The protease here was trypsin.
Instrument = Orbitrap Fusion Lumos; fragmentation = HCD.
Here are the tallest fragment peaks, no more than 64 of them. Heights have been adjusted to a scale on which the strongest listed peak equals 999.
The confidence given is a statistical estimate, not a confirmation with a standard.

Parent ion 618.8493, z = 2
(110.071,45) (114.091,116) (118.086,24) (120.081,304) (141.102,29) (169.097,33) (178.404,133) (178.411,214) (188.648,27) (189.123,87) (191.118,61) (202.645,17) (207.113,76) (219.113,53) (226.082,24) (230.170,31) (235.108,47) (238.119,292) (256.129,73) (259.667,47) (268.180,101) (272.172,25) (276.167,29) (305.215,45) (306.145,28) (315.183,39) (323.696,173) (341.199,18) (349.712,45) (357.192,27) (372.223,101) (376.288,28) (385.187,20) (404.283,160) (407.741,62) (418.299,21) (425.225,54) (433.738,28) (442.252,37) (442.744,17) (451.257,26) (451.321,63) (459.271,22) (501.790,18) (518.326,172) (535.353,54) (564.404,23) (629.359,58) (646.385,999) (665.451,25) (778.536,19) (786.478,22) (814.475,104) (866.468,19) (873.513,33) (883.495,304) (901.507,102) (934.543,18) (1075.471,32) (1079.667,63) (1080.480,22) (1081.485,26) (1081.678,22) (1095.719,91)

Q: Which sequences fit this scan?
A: {"[+304.2071]-VNQPASFAV": "99%"}

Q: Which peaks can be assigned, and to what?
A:
mz,ion
118.086,y1
120.081,immonium F
141.102,int. PA-CO
169.097,int. PA
189.123,y2
191.118,int. FA-CO
207.113,int. SF-CO
219.113,int. FA
235.108,int. SF
238.119,int. PAS-H2O
256.129,int. PAS
305.215,whole tag
306.145,int. ASF
376.288,a1
404.283,b1
518.326,b2
629.359,b3-NH3
646.385,b3
786.478,a5
814.475,b5
873.513,a6
883.495,b6-H2O
901.507,b6